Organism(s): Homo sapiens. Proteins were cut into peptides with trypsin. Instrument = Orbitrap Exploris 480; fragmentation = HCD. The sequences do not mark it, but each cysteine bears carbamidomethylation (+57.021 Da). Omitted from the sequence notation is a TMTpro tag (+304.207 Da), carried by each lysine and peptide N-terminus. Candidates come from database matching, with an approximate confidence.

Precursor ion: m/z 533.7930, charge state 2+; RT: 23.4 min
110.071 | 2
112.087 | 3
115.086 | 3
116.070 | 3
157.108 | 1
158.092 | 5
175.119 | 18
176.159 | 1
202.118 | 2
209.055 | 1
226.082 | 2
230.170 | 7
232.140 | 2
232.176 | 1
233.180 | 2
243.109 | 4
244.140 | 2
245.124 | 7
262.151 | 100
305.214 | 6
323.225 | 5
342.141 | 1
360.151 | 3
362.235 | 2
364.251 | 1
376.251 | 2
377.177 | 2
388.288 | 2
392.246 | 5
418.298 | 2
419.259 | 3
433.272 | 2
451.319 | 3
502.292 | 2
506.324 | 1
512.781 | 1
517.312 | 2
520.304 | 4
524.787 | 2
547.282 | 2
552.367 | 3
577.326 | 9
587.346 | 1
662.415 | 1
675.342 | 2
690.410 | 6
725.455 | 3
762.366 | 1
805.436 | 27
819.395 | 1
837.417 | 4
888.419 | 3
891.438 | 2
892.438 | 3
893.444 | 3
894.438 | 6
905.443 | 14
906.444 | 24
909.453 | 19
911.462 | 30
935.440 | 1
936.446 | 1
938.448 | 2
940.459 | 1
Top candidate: SQGLDSR
Certainty: 0.98
Modified residues: only the fixed ones
Formula: C37[13C]7H76N12[15N]2O16
Monoisotopic mass: 1065.5739 Da
Mass error: -2.3 ppm
Matched intensity: 54%
Cleavages seen: 6 of 6
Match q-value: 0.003
Source protein: Cytoskeleton-associated protein 4 (CKAP4, Q07065)
Taxon: Homo sapiens
Precursor neutral mass: 1065.571 Da
Order not fixed by the main ion series: none
Identified fragments: 175.119 = y1, 262.151 = y2, 377.177 = y3, 547.282 = y5, 675.342 = y6, 392.246 = b1, 520.304 = b2, 577.326 = b3, 690.410 = b4, 805.436 = b5, 157.108 = y1-H2O, 158.092 = y1-NH3, 244.140 = y2-H2O, 245.124 = y2-NH3, 360.151 = y3-NH3, 502.292 = b2-H2O, 364.251 = a1, 662.415 = a4, 524.787 = precursor-H2O^2, 112.087 = imm R-NH3, 305.214 = intact tag